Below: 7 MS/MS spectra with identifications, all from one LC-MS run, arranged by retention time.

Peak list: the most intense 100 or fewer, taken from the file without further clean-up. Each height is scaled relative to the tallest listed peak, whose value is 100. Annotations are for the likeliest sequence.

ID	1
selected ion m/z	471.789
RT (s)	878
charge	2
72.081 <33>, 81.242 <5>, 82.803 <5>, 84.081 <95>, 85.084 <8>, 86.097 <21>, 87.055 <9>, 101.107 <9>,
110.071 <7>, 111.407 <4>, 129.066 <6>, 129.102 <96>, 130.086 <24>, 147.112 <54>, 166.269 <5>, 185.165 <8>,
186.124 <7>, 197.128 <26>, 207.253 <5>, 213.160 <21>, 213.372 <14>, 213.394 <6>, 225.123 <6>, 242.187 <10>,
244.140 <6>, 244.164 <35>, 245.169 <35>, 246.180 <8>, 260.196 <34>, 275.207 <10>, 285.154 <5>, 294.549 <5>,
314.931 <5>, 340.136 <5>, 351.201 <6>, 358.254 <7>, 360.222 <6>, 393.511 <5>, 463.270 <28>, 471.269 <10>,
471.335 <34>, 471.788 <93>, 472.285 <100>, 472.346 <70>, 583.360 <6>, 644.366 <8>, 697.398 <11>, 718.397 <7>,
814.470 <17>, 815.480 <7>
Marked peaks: 147.112 [y1], 246.180 [y2], 360.222 [y3], 644.366 [y6], 814.470 [y8], 186.124 [b2], 583.360 [b6], 697.398 [b7], 129.102 [y1-H2O], 130.086 [y1-NH3], 101.107 [a1], 463.270 [precursor-NH3++], 471.788 [precursor++], 285.154 [int. GLN], 72.081 [imm. V], 84.081 [imm. K-NH3], 86.097 [imm. L/I], 87.055 [imm. N], 85.084 [imm. K-NH3 13C], 472.285 [precursor++ 13C], 815.480 [y8 13C]
Suggested sequence: KGLNAVNVK
Estimated confidence: confident
Elemental formula: C41H75N13O12 | Monoisotopic mass: 941.5658 Da | Order taken from the database: N4-V6

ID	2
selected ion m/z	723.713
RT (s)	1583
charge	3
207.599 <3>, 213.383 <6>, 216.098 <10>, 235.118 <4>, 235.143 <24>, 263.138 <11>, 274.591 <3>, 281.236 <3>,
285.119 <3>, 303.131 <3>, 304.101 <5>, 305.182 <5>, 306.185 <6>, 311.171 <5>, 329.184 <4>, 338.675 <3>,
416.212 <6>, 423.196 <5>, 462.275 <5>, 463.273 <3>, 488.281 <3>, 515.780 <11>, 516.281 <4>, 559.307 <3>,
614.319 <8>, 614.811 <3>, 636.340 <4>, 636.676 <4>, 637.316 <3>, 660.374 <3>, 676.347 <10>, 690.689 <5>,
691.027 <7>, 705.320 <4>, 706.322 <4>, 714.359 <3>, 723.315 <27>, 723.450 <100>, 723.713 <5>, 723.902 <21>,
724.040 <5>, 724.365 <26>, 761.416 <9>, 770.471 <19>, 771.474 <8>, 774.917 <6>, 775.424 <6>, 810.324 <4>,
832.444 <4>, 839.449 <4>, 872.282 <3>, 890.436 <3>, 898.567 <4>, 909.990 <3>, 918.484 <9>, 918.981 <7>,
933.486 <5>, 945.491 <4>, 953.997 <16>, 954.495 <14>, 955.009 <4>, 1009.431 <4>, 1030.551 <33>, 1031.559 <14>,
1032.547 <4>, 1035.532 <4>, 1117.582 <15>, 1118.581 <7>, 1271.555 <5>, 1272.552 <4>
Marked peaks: 770.471 [y7], 898.567 [y8], 774.917 [y14++], 839.449 [y15++], 918.484 [y17++], 953.997 [y18++], 1035.532 [y19++], 690.689 [y19+++], 263.138 [b2], 1271.555 [b12], 945.491 [y18-NH3++], 235.143 [a2], 723.713 [precursor+++], 691.027 [y19+++ 13C], 771.474 [y7 13C], 775.424 [y14++ 13C], 918.981 [y17++ 13C], 954.495 [y18++ 13C], 1272.552 [b12 13C]
Suggested sequence: VYAGTEHGQEAQKPTVVNLK
Estimated confidence: probable
Elemental formula: C95H153N27O31 | Monoisotopic mass: 2168.1226 Da | Source protein: Large ribosomal subunit protein uL13 (rplM, A0A1H4MS37) | Order taken from the database: G4-T5, H7-Q12, P14-K20

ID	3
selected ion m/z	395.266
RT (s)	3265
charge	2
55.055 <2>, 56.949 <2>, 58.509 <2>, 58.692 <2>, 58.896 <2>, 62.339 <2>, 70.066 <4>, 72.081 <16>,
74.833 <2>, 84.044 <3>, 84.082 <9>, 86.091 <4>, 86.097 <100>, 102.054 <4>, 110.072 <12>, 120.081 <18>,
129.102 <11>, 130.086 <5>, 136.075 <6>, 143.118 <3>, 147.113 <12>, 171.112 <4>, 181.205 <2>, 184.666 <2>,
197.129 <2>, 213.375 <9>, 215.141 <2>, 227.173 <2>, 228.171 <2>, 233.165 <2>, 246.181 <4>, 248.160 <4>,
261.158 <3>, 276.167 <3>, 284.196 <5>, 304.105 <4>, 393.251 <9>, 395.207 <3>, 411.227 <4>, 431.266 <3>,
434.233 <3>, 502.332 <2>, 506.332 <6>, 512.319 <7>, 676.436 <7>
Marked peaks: 147.113 [y1], 246.181 [y2], 393.251 [y3], 506.332 [y4], 676.436 [y6], 171.112 [b2], 284.196 [b3], 129.102 [y1-H2O], 130.086 [y1-NH3], 228.171 [y2-H2O], 143.118 [a2], 227.173 [int. LI], 233.165 [int. IF-CO], 261.158 [int. IF], 431.266 [int. GLIF], 72.081 [imm. V], 84.082 [imm. K-NH3], 86.097 [imm. L/I], 120.081 [imm. F]
Suggested sequence: LGLIFVK
Estimated confidence: confident
Elemental formula: C40H68N8O8 | Monoisotopic mass: 788.5160 Da | Order taken from the database: none

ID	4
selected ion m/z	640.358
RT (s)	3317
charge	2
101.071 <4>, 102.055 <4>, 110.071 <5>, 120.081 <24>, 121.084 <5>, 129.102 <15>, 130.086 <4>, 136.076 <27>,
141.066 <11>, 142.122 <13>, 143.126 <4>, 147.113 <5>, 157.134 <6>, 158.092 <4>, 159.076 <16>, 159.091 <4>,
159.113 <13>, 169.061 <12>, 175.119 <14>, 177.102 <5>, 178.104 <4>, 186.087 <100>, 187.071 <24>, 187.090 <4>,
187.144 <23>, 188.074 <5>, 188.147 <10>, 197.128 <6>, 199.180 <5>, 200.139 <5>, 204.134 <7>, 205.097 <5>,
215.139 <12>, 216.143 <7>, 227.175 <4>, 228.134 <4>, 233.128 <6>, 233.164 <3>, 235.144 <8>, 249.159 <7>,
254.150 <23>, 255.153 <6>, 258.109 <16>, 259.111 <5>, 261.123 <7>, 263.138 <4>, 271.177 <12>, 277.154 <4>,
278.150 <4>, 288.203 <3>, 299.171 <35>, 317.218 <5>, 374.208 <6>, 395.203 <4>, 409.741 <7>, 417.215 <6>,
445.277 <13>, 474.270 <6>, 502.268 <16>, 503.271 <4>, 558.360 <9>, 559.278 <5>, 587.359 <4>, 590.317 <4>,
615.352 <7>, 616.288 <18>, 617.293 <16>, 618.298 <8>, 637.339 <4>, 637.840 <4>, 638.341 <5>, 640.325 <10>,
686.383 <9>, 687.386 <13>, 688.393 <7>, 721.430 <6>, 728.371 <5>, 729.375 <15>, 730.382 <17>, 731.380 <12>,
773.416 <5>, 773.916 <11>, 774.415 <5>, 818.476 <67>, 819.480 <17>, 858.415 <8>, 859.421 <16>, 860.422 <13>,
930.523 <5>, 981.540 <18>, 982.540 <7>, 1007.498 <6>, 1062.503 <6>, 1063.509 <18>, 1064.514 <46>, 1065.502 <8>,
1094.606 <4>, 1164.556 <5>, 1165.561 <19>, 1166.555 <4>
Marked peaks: 147.113 [y1], 204.134 [y2], 317.218 [y3], 445.277 [y5], 558.360 [y6], 721.430 [y7], 818.476 [y8], 409.741 [y8++], 981.540 [y9], 186.087 [b2], 299.171 [b3], 129.102 [y1-H2O], 130.086 [y1-NH3], 169.061 [b2-NH3], 158.092 [a2], 271.177 [a3], 374.208 [int. IYP], 502.268 [int. PYLGA], 615.352 [int. PYLGAI], 136.076 [imm. Y], 187.090 [b2 13C], 503.271 [int. PYLGA 13C], 819.480 [y8 13C], 982.540 [y9 13C]
Suggested sequence: ANIYPYLGAIGK
Estimated confidence: confident
Elemental formula: C61H94N14O16 | Monoisotopic mass: 1278.6972 Da | Order taken from the database: A1-N2, G8-A9

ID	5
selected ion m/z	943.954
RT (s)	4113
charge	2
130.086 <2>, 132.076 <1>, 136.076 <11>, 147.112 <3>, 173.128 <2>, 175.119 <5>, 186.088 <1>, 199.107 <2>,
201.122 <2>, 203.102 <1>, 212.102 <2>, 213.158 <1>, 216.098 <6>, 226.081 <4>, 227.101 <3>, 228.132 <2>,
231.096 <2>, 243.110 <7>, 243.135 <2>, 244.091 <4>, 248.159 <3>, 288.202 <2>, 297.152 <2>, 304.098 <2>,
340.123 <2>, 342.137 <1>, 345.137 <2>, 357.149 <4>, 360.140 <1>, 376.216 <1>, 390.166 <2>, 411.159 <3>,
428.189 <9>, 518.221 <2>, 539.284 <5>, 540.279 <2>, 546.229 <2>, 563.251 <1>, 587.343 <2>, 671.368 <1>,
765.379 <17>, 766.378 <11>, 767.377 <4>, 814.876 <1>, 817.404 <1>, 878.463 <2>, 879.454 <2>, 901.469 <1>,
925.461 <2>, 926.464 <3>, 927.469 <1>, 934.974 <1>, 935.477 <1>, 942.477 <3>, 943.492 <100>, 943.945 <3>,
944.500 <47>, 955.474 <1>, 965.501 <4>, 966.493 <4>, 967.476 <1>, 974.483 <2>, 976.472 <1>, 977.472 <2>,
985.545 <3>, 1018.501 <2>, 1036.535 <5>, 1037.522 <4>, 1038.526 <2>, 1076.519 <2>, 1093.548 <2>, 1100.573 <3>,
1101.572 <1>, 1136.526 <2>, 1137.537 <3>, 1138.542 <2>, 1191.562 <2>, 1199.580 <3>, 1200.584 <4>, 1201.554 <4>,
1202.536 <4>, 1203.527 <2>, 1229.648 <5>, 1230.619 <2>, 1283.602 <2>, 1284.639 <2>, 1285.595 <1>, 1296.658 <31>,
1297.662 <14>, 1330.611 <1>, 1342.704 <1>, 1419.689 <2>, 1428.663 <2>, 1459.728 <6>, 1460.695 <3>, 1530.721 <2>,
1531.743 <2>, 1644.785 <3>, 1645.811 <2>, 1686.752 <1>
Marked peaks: 175.119 [y1], 288.202 [y2], 1199.580 [y10], 1296.658 [y11], 1459.728 [y12], 1530.721 [y13], 1644.785 [y14], 243.110 [b2], 357.149 [b3], 428.189 [b4], 226.081 [b2-NH3], 340.123 [b3-NH3], 411.159 [b4-NH3], 943.945 [precursor++], 136.076 [imm. Y], 1200.584 [y10 13C], 1297.662 [y11 13C]
Suggested sequence: NQNAYPNFDTLYSALR
Estimated confidence: confident
Elemental formula: C84H123N23O27 | Monoisotopic mass: 1885.8959 Da | Order taken from the database: N1-Q2, N7-A14

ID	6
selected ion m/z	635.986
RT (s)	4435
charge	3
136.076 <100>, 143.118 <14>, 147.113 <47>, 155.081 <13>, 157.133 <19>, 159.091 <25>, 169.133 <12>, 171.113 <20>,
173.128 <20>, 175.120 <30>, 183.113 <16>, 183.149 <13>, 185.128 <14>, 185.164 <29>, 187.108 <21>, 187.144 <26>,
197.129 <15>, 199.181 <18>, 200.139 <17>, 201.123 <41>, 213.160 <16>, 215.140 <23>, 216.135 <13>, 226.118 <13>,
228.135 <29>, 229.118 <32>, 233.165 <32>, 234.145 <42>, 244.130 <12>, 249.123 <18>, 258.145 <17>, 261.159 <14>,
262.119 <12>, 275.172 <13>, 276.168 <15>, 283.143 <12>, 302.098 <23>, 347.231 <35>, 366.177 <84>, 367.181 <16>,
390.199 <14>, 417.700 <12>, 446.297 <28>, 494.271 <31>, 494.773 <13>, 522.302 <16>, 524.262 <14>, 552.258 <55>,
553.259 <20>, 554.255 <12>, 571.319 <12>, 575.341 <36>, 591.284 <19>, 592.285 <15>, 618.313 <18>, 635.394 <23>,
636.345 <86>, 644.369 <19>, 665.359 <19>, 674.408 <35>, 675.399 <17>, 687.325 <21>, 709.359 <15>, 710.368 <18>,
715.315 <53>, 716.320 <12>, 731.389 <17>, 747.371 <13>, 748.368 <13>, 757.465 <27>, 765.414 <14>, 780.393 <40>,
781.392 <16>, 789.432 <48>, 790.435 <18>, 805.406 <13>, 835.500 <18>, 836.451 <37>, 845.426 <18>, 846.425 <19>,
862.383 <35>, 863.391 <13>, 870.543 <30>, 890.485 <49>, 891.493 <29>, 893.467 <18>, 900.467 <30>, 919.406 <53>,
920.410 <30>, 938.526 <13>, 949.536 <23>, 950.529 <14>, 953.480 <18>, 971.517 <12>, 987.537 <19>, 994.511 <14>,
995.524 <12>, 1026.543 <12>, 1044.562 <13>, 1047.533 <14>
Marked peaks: 147.113 [y1], 234.145 [y2], 347.231 [y3], 446.297 [y4], 575.341 [y5], 674.408 [y6], 789.432 [y7], 890.485 [y8], 987.537 [y9], 494.271 [y9++], 1044.562 [y10], 229.118 [b2], 366.177 [b3], 552.258 [b4], 715.315 [b5], 862.383 [b6], 919.406 [b7], 216.135 [y2-H2O], 215.140 [y4-NH3++], 1026.543 [y10-H2O], 201.123 [a2], 524.262 [a4], 687.325 [a5], 155.081 [int. GP], 185.164 [int. VL-CO], 213.160 [int. VL], 136.076 [imm. Y], 159.091 [imm. W], 367.181 [b3 13C], 494.773 [y9++ 13C], 553.259 [b4 13C], 716.320 [b5 13C], 790.435 [y7 13C], 863.391 [b6 13C], 891.493 [y8 13C], 920.410 [b7 13C]
Suggested sequence: DLHWYFGPTDVEVLSK
Estimated confidence: confident
Elemental formula: C90H128N20O26 | Monoisotopic mass: 1904.9309 Da | Order taken from the database: D1-L2

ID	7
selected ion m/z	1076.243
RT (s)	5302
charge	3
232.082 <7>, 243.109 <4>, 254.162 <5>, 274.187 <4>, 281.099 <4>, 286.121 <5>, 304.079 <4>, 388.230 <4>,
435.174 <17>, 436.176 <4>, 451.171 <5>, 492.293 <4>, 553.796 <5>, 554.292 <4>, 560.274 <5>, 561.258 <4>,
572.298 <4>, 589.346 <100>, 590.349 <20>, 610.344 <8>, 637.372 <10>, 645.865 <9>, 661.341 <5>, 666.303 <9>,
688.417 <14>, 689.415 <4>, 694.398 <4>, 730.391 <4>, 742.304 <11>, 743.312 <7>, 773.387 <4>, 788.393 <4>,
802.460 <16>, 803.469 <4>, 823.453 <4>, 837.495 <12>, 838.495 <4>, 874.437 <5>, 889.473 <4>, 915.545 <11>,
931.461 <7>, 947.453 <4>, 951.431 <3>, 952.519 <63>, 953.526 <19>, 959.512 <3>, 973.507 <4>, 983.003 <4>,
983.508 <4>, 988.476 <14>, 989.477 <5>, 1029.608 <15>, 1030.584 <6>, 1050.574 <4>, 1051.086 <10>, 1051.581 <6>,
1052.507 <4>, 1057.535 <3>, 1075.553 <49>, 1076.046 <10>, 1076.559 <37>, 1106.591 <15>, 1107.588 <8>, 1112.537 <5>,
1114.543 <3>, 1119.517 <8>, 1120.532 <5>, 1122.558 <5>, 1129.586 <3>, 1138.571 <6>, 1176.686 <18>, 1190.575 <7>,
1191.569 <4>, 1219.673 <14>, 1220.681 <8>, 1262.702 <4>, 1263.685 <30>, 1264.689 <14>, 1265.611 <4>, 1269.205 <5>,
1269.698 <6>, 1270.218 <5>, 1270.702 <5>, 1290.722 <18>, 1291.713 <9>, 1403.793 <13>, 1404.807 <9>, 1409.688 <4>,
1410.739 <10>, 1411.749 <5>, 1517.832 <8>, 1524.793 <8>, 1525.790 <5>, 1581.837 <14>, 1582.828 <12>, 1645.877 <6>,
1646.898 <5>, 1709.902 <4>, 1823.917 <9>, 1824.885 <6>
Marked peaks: 274.187 [y2], 492.293 [y4], 589.346 [y5], 688.417 [y6], 802.460 [y7], 915.545 [y8], 1263.685 [y11], 1410.739 [y12], 1524.793 [y13], 1581.837 [y14], 1709.902 [y15], 1823.917 [y16], 254.162 [b2], 637.372 [b6], 837.495 [b8], 952.519 [b9], 1106.591 [b11], 553.796 [b11++], 1219.673 [b12], 610.344 [b12++], 1290.722 [b13], 645.865 [b13++], 1403.793 [b14], 1517.832 [b15], 1645.877 [b16], 823.453 [b16++], 1129.586 [y21-NH3++], 973.507 [b19-H2O++], 243.109 [int. NQ], 590.349 [y5 13C], 689.415 [y6 13C], 803.469 [y7 13C], 838.495 [b8 13C], 953.526 [b9 13C], 1107.588 [b11 13C], 1220.681 [b12 13C], 1264.689 [y11 13C], 1404.807 [b14 13C], 1411.749 [y12 13C], 1525.790 [y13 13C], 1582.828 [y14 13C]
Suggested sequence: RPGNVLSIDPGLALNQGNFSFNLNVPFAVR
Estimated confidence: confident
Elemental formula: C146H228N42O41 | Monoisotopic mass: 3225.7047 Da | Order taken from the database: R1-P2, G3-L6, S7-I8, P10-G11, S20-N22, F27-A28, V29-R30

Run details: The sample material stems from Maribacter sp. MAR_2009_72. Sample details: strain: MAR_2009_72 (DSM 29384); material: cells; medium: HaHa_100V with 0.3 g/L casamino acids; treatment: galactose; dose: 2 g/L; time: harvest at OD600 0.25. The sample was digested using trypsin. How were the spectra acquired? On Q Exactive HF, using HCD.